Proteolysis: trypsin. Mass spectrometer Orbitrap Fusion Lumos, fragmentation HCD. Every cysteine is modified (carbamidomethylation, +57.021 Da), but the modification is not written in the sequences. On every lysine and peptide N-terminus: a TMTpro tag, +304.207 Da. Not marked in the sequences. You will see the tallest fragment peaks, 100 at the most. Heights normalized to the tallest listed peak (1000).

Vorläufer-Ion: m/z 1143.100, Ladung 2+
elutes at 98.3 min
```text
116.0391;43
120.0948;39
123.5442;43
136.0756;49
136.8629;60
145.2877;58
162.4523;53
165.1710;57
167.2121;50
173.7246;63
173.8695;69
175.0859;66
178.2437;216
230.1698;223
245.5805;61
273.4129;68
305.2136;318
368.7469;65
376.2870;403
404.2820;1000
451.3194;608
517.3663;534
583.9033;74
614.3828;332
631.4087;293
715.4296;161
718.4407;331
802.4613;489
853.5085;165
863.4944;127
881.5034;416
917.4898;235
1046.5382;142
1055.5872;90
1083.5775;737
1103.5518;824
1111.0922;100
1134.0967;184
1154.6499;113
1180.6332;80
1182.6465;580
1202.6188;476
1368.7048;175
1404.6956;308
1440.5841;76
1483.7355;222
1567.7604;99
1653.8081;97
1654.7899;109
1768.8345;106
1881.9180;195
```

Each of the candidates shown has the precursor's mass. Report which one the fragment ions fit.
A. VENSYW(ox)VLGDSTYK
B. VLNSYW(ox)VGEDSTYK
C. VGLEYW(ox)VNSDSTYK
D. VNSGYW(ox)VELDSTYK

B: VLNSYW(ox)VGEDSTYK.

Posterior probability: 90%
Identified fragments: 136.0756: Y immonium; 305.2136: cleaved tag; 376.2870: a1; 404.2820: b1; 451.3194: y1; 517.3663: b2; 614.3828: y2; 631.4087: b3; 715.4296: y3; 718.4407: b4; 802.4613: y4; 853.5085: a5; 863.4944: b5-H2O; 881.5034: b5; 917.4898: y5; 1046.5382: y6; 1055.5872: a6; 1083.5775: b6; 1103.5518: y7; 1134.0967: prec-H2O^2; 1154.6499: a7; 1182.6465: b7; 1202.6188: y8; 1368.7048: b9; 1404.6956: y9; 1483.7355: b10; 1567.7604: y10; 1653.8081: b12-H2O; 1654.7899: y11; 1768.8345: y12; 1881.9180: y13